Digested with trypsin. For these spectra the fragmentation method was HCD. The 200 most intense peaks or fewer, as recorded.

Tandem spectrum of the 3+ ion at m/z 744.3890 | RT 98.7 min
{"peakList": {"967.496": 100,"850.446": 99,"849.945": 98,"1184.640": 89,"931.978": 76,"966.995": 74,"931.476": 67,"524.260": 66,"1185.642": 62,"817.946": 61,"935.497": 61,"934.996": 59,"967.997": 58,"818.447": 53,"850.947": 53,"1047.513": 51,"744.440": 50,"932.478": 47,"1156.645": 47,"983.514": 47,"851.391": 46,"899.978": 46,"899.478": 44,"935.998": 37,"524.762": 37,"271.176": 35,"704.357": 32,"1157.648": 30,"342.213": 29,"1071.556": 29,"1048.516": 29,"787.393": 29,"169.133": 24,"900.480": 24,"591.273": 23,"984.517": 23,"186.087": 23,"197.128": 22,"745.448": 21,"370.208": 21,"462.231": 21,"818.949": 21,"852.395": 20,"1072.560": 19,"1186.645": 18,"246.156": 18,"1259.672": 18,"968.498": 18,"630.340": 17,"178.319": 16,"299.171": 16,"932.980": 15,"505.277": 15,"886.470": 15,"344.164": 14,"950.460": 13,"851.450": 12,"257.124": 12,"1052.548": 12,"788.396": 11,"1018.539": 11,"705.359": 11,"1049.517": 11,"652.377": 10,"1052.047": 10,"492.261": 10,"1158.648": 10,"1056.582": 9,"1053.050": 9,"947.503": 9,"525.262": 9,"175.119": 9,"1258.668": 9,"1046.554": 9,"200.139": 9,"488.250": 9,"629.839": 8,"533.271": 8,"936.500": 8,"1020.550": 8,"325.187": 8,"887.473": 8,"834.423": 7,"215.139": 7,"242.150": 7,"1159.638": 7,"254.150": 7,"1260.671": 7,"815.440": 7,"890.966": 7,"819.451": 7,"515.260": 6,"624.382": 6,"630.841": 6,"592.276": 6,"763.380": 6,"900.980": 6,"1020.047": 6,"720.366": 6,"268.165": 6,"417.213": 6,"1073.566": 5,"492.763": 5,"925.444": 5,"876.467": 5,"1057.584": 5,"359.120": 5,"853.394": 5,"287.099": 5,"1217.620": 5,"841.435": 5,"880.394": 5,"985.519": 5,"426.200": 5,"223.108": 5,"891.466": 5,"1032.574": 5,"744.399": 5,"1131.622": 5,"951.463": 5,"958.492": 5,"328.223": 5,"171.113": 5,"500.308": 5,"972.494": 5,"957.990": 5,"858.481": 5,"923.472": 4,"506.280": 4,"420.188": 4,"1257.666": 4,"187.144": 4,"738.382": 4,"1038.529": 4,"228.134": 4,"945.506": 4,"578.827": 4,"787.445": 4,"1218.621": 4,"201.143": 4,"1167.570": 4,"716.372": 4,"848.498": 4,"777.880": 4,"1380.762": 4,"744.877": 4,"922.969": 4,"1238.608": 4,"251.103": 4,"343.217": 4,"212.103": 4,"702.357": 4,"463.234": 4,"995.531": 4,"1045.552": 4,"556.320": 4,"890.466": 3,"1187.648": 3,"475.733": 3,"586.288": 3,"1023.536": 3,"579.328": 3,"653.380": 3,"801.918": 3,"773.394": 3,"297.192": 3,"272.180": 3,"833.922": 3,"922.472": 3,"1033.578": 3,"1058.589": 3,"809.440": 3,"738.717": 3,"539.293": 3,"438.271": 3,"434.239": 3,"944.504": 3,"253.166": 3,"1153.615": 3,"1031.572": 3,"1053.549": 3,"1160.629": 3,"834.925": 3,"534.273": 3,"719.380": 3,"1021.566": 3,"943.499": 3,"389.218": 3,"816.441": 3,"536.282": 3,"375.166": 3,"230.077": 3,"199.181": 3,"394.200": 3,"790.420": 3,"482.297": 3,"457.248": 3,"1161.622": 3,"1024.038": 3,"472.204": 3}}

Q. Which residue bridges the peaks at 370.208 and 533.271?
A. The gap amounts to 163.063; the matching residue is tyrosine (Y) at residue mass 163.063.

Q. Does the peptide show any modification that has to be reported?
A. Yes. Reportable: oxidation on M15.

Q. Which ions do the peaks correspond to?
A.
175.12 y1
246.16 y2
462.23 y4
591.27 y5
704.36 y6
851.39 y7
426.20 y7 2+
950.46 y8
475.73 y8 2+
1047.51 y9
524.26 y9 2+
1217.62 y11
849.95 y15 2+
931.48 y16 2+
967.00 y17 2+
1023.54 y18 2+
1052.05 y19 2+
186.09 b3
299.17 b4
370.21 b5
533.27 b6
1071.56 b11
536.28 b11 2+
1184.64 b12
1380.76 b14
223.11 y4-NH3 2+
787.39 y7-CH4SO
394.20 y7-CH4SO 2+
983.51 y9-CH4SO
492.26 y9-CH4SO 2+
1153.62 y11-CH4SO
817.95 y15-CH4SO 2+
841.44 y15-NH3 2+
899.48 y16-CH4SO 2+
922.47 y16-H2O 2+
935.00 y17-CH4SO 2+
957.99 y17-H2O 2+
1020.05 y19-CH4SO 2+
515.26 b6-H2O
876.47 b17-H2O 2+
271.18 a4
342.21 a5
505.28 a6
1156.65 a12
738.38 prec-H2O 3+
169.13 internal PV-CO
171.11 internal GL
197.13 internal PV
242.15 internal AGL
268.17 internal GIP
344.16 internal PVM(ox)
457.25 internal IPVM(ox)
539.29 internal PIRDG
586.29 internal PVM(ox)LE
652.38 internal PIRDGI
272.18 a4 isotope
343.22 a5 isotope
463.23 y4 isotope
492.76 y9-CH4SO 2+ isotope
506.28 a6 isotope
524.76 y9 2+ isotope
525.26 y9 2+ 2nd isotope
534.27 b6 isotope
592.28 y5 isotope
653.38 internal PIRDGI isotope
705.36 y6 isotope
738.72 prec-H2O 3+ isotope
788.40 y7-CH4SO isotope
818.45 y15-CH4SO 2+ isotope
818.95 y15-CH4SO 2+ 2nd isotope
819.45 y15-CH4SO 2+ 3rd isotope
850.45 y15 2+ isotope
850.95 y15 2+ 2nd isotope
851.45 y15 2+ 3rd isotope
852.40 y7 isotope
853.39 y7 2nd isotope
899.98 y16-CH4SO 2+ isotope
900.48 y16-CH4SO 2+ 2nd isotope
900.98 y16-CH4SO 2+ 3rd isotope
922.97 y16-H2O 2+ isotope
923.47 y16-H2O 2+ 2nd isotope
931.98 y16 2+ isotope
932.48 y16 2+ 2nd isotope
932.98 y16 2+ 3rd isotope
935.50 y17-CH4SO 2+ isotope
936.00 y17-CH4SO 2+ 2nd isotope
936.50 y17-CH4SO 2+ 3rd isotope
951.46 y8 isotope
958.49 y17-H2O 2+ isotope
967.50 y17 2+ isotope
968.00 y17 2+ 2nd isotope
968.50 y17 2+ 3rd isotope
984.52 y9-CH4SO isotope
985.52 y9-CH4SO 2nd isotope
1020.55 y19-CH4SO 2+ isotope
1024.04 y18 2+ isotope
1048.52 y9 isotope
1049.52 y9 2nd isotope
1052.55 y19 2+ isotope
1053.05 y19 2+ 2nd isotope
1053.55 y19 2+ 3rd isotope
1072.56 b11 isotope
1073.57 b11 2nd isotope
1157.65 a12 isotope
1158.65 a12 2nd isotope
1185.64 b12 isotope
1186.65 b12 2nd isotope
1187.65 b12 3rd isotope
1218.62 y11 isotope

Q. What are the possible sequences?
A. {"GAGLAYPIRDGIPVM(ox)LESEAR": 0.99}

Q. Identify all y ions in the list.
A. y1, y2, y4, y5, y6, y7, y8, y9, y11, y15, y16, y17, y18 and y19.

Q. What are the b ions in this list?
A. b3, b4, b5, b6, b11, b12 and b14.